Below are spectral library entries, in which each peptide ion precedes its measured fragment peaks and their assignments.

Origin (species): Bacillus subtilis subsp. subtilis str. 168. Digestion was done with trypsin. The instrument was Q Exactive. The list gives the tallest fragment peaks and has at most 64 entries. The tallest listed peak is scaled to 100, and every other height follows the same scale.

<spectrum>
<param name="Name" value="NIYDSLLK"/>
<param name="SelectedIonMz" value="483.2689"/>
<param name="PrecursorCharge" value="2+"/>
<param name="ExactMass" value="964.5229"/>
<productMz>102.055 110.072 119.049 120.081 129.102 130.086 136.076 141.102 143.118 146.060 147.113 155.118 171.113 173.128 175.119 183.113 200.140 201.123 211.061 215.139 221.128 228.134 242.187 260.197 274.104 274.186 279.098 287.139 298.139 315.133 316.151 329.149 348.118 357.143 366.131 371.240 373.281 429.238 433.207 442.277 451.222 460.312 461.203 466.242 479.215 575.343 586.404 592.303 598.292 666.807 667.297 701.429 738.405 848.499 851.487 861.468 949.537 1160.557</productMz>
<i>2 2 1 10 9 5 18 9 6 2 11 18 4 5 15 16 100 7 5 3 3 12 2 11 3 1 2 5 2 1 4 1 4 2 7 4 3 1 2 3 4 12 4 4 4 12 1 1 1 3 2 5 50 1 1 2 4 13</i>
<ann>"" "" "" "" "y1-H2O" "y1-NH3" "imm. Y" "" "" "" "y1" "" "" "internal-SL-CO" "" "internal-SL-H2O" "a2" "internal-SL" "" "" "" "b2" "y2-H2O" "y2" "" "" "internal-YD" "" "internal-DSL-H2O" "" "internal-DSL" "" "internal-YDS-H2O" "" "internal-YDS" "" "y3" "" "" "" "" "y4" "" "" "internal-IYDS" "y5" "" "" "" "" "" "" "y6" "" "y7" "" "" ""</ann>
</spectrum>
How sure: near certain, 99%